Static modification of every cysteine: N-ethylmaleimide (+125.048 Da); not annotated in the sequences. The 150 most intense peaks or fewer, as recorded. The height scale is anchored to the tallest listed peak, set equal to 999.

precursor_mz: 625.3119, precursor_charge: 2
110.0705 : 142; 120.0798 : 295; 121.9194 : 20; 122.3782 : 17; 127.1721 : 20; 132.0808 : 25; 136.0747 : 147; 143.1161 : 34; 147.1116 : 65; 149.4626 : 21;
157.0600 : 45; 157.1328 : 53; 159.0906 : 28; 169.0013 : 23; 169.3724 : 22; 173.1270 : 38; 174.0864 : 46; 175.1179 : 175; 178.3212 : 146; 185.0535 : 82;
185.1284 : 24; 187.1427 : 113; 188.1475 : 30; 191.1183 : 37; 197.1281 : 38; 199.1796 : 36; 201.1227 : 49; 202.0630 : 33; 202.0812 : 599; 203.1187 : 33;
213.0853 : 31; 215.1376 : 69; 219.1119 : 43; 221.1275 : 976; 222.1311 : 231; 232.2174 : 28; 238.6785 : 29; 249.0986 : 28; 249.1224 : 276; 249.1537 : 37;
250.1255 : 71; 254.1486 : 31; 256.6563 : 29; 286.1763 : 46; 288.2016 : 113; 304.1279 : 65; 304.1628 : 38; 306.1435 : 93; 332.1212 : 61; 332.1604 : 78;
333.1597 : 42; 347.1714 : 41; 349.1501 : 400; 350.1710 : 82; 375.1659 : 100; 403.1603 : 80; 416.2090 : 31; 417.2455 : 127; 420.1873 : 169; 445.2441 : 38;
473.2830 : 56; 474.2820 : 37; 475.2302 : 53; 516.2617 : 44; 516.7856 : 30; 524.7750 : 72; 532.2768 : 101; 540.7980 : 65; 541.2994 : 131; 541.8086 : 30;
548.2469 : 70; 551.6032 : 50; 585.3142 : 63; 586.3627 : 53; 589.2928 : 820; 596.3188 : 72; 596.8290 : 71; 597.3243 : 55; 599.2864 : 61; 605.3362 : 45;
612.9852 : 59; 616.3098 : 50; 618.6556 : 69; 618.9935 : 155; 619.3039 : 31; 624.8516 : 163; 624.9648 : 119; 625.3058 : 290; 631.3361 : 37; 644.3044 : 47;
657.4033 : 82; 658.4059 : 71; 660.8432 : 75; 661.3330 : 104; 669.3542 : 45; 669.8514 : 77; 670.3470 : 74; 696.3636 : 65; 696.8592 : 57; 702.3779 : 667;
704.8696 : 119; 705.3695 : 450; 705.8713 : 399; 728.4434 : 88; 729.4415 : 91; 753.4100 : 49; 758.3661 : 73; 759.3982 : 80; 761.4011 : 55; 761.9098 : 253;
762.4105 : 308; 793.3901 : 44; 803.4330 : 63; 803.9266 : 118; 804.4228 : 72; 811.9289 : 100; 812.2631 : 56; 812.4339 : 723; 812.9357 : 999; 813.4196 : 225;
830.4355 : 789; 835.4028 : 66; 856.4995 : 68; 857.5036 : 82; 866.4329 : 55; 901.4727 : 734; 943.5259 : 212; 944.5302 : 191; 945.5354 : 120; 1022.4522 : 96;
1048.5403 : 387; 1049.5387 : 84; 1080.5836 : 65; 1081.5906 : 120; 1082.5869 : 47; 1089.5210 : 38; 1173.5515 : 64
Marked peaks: imm F 120.0798, a2 174.0864, y1 175.1179, b2-NH3 185.0535, internal FA-CO 191.1183, b2 202.0812, internal FA 219.1119, y2 288.2016, b3-NH3 332.1212, internal FAQ 347.1714, b3 349.1501, b4-NH3 403.1603, y3 417.2455, b4 420.1873, y9-NH3(2+) 516.2617, y9(2+) 524.7750, y4 532.2768, b5 548.2469, y5 589.2928, p-H2O(2+) 616.3098, b6-NH3 644.3044, b6 661.3330, y6 702.3779, y7 830.4355, y8 901.4727, y9 1048.5403, y9+i 1049.5387
What it could be:
1) SNFAQLGDEIR, 99%
Molecular formula: C53H84N16O19
Theoretical neutral mass: 1248.6099 Da
Precursor error: -0.5 ppm
Explained intensity: 35%
Bond coverage: 9 of 10
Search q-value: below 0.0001
Neutral mass: 1248.609 Da
Peptide ends: one end was not made by the enzyme

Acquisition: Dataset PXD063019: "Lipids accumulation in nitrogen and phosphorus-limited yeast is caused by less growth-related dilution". The study's record names Yarrowia lipolytica and Rhodotorula toruloides. The sample: strain: IFO0880; material: cells; method: label-free data-dependent acquisition, Orbitrap Fusion Lumos. The digest was prepared with trypsin. The experiment used HCD for fragmentation.